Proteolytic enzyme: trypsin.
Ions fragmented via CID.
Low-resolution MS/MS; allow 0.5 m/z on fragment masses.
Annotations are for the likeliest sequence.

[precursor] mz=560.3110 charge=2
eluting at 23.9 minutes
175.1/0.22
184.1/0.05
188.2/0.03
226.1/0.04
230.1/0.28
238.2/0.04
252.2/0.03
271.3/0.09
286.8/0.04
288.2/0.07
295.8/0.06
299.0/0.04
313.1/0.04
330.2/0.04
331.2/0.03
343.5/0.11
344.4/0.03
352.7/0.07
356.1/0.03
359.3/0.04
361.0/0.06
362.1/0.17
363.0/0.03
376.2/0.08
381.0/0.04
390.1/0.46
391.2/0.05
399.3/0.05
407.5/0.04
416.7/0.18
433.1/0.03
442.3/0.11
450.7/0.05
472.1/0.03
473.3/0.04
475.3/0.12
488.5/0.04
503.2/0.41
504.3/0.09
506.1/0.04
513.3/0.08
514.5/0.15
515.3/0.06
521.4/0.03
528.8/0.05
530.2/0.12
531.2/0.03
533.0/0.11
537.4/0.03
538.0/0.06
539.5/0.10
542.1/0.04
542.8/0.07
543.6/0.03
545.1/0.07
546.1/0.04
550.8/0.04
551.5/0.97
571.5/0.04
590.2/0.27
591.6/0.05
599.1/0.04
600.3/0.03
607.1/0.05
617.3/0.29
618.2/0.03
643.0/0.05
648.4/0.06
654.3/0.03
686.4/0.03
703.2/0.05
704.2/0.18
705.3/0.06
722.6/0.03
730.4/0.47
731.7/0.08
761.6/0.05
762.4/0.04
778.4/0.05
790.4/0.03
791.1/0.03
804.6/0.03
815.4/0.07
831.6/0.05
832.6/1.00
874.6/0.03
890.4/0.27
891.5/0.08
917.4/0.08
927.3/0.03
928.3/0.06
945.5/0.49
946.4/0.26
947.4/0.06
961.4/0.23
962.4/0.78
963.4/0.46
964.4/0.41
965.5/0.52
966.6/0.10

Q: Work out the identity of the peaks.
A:
551.5	parent-18^2+
945.5	b6
730.4	y6
390.1	b1
503.2	b2
617.3	y5
590.2	b3
946.4	b6 iso1
175.1	y1
362.1	a1
530.2	y4
475.3	a2
504.3	b2 iso1
917.4	a6
513.3	y4-17
288.2	y2
815.4	b5-17
391.2	b1 iso1
531.2	y4 iso1
618.2	y5 iso1

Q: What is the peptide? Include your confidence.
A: [TMT6plex]-C[Carbamidomethyl]ISNQIR - secure

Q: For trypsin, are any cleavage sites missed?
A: The peptide contains none.

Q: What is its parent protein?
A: Exocyst complex component 1 (EXOC1, Q9NV70, Homo sapiens), residues 650 to 656 (not unique: other genes encoding it, 1).